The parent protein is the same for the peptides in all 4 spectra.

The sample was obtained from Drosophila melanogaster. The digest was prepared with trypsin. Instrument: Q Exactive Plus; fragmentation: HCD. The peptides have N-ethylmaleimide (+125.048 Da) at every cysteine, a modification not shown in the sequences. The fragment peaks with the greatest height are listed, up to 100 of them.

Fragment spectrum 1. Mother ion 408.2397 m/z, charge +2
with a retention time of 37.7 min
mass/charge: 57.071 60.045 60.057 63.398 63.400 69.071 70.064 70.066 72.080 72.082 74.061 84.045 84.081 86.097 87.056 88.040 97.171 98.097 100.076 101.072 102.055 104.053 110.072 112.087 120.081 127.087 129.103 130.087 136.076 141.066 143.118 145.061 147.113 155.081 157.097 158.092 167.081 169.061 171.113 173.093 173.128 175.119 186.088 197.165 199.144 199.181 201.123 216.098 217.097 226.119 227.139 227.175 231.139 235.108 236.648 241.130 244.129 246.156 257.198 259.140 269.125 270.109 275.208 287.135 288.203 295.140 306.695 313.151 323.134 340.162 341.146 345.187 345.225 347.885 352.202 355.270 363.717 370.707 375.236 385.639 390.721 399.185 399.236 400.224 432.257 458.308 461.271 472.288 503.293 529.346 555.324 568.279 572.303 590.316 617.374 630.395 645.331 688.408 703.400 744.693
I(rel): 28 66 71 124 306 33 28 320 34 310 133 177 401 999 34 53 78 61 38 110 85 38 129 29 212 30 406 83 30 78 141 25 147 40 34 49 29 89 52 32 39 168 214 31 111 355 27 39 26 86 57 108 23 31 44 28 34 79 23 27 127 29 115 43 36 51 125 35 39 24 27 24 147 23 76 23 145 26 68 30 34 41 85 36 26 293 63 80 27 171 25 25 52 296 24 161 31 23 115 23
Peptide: ANTALVAR (99%)
Peak labels:
72.082 imm. V
74.061 imm. T
86.097 imm. L/I
87.056 imm. N
112.087 imm. R-NH3
158.092 a2
169.061 b2-NH3
175.119 y1
186.088 b2
246.156 y2
259.140 a3
269.125 b3-H2O
270.109 b3-NH3
287.135 b3
306.695 y6-H2O^2
340.162 b4-H2O
341.146 b4-NH3
345.225 y3
363.717 y7-H2O^2
399.236 p-H2O^2
458.308 y4
529.346 y5
630.395 y6

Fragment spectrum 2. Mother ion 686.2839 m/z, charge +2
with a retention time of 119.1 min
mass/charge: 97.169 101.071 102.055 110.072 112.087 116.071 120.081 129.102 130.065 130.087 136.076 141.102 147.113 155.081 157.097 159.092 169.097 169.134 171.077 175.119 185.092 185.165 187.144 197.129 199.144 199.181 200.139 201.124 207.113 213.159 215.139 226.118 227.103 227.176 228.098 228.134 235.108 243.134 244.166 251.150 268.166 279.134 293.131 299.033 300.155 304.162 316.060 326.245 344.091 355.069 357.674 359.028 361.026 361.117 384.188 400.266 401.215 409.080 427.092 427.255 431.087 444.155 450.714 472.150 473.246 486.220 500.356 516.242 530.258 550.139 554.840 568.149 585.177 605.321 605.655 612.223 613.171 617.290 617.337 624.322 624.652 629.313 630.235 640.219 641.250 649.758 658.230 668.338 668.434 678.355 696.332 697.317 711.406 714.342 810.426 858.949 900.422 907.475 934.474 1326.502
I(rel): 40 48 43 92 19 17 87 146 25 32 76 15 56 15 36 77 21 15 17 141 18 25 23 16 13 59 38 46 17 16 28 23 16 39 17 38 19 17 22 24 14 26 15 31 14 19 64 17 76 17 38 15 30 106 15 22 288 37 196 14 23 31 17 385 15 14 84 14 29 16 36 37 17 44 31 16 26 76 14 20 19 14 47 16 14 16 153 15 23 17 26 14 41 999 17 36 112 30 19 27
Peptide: CDQWPSEPER (99%)
Peak labels:
101.071 imm. Q
102.055 imm. E
112.087 imm. R-NH3
157.097 int. PS-CO
159.092 imm. W
175.119 y1
185.092 int. PS
227.103 int. EP
304.162 y2
344.091 b2
357.674 y6^2
384.188 y3-NH3
401.215 y3
444.155 a3
450.714 y7^2
472.150 b3
530.258 y4
617.290 y5
630.235 a4
640.219 b4-H2O
658.230 b4
696.332 y6-H2O
697.317 y6-NH3
714.342 y6
900.422 y7

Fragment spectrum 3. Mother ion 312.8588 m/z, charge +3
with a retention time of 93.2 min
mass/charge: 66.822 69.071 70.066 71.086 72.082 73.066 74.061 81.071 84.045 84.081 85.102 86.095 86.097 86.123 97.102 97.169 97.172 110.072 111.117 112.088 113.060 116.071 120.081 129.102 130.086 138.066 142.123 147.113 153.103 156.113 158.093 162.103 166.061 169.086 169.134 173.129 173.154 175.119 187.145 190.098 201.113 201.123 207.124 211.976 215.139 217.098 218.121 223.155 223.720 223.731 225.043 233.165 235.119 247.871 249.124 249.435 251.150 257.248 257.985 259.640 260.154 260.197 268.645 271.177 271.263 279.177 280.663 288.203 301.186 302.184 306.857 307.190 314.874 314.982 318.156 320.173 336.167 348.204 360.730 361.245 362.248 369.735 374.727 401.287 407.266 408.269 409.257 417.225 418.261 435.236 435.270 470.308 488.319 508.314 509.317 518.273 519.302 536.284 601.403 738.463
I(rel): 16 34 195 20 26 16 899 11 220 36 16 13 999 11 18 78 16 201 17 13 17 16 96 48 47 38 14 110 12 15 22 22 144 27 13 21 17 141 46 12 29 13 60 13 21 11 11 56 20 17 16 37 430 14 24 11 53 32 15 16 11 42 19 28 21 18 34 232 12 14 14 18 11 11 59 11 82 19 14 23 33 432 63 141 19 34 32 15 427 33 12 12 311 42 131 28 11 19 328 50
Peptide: TPHISLLR (99%)
Peak labels:
70.066 imm. P
74.061 a1
86.097 imm. L/I
110.072 imm. H
112.088 imm. R-NH3
158.093 y1-NH3
173.129 int. IS-CO
175.119 y1
201.123 int. IS
207.124 int. PH-CO
223.155 int. HI-CO
235.119 int. PH
251.150 int. HI
259.640 b5-H2O^2
268.645 b5^2
271.177 y2-NH3
279.177 y7^3
288.203 y2
306.857 p-H2O^3
318.156 b3-H2O
336.167 b3
348.204 int. PHI
360.730 y6-H2O^2
369.735 y6^2
401.287 y3
409.257 y7-H2O^2
418.261 y7^2
435.236 int. PHIS
470.308 y4-H2O
488.319 y4
518.273 b5-H2O
536.284 b5
601.403 y5
738.463 y6

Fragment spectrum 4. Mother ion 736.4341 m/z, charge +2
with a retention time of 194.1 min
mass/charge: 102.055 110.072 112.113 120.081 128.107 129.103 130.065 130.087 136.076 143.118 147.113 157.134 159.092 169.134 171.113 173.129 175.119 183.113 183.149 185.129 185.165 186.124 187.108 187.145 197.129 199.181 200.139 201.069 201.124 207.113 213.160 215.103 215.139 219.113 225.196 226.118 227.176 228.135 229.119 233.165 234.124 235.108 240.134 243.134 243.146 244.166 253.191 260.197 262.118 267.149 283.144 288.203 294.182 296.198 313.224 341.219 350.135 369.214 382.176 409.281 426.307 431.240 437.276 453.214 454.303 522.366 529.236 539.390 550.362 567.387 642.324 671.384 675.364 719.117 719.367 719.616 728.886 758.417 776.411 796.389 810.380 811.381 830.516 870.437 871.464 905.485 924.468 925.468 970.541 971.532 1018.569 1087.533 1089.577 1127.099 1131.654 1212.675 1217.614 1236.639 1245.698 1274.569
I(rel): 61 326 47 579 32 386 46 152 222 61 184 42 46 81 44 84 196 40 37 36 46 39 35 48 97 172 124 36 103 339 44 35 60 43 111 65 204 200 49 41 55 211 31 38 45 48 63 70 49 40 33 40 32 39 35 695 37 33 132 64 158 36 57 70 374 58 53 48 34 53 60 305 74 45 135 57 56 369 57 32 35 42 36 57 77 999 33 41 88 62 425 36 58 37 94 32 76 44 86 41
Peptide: LLNLIFSPSAQIR (99%)
Peak labels:
120.081 imm. F
175.119 y1
199.181 a2
200.139 int. LN-CO
207.113 int. FS-CO
227.176 b2
228.135 int. LN
235.108 int. FS
288.203 y2
313.224 a3
341.219 b3
426.307 a4
437.276 b4-NH3
454.303 b4
539.390 a5
550.362 b5-NH3
567.387 b5
671.384 y6
758.417 y7
905.485 y8
1018.569 y9
1131.654 y10
1245.698 y11

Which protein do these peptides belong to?
Integrator complex subunit 1 (IntS1, Q9W1C5).